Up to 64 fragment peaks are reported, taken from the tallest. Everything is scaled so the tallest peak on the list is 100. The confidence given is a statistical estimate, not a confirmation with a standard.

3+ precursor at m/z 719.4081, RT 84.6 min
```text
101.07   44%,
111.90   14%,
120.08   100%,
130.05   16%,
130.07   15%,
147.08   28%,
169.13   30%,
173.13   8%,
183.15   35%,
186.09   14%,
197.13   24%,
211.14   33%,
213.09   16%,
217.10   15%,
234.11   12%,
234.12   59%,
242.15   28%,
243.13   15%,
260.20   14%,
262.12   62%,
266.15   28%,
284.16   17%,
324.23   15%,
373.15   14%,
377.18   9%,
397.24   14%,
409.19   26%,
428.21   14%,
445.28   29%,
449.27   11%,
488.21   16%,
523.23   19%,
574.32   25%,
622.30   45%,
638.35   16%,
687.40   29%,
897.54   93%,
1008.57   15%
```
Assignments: y_2 +IK = 260.20; y_4 +GQ = 445.28; y_5 +E = 574.32; y_6 +L = 687.40; y_8 +PI = 897.54; y_8²⁺ = 449.27; b_2 +NF = 262.12; b_3 +F = 409.19; b_4 +N = 523.23; b_5 +V = 622.30; y_9-NH3 = 1008.57; a_2 = 234.12; internal VP-CO = 169.13; internal PI-CO = 183.15; internal GQ = 186.09; internal VP = 197.13; internal PI = 211.14; internal LQ = 242.15; internal LE = 243.13; internal PVS-H2O = 266.15; internal PVS = 284.16; internal PIL = 324.23; internal PVSI = 397.24; internal LEGQ = 428.21; internal PILEGQ = 638.35; immonium Q = 101.07; immonium F = 120.08
Assignment: NFFNVPVSILQPILEGQIK (almost certain)
Modified residues: none
Elemental formula: C102H162N24O27
Matched intensity: 84%
Backbone bonds with an ion: 9 of 18
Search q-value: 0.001
Order taken from the database: N1-F2, P6-Q11, P12-I13, G16-Q17, I18-K19

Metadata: The biological source of the sample is Synechococcus elongatus PCC 7942 = FACHB-805. Recorded for this sample: strain: PCC 7942; material: isolated thylakoid membranes; genotype: wild type; medium: BG11; treatment: growth light (40 µmol photons m-2 s-1); time: 14 days. The digesting enzyme was trypsin. The instrument used was Q Exactive.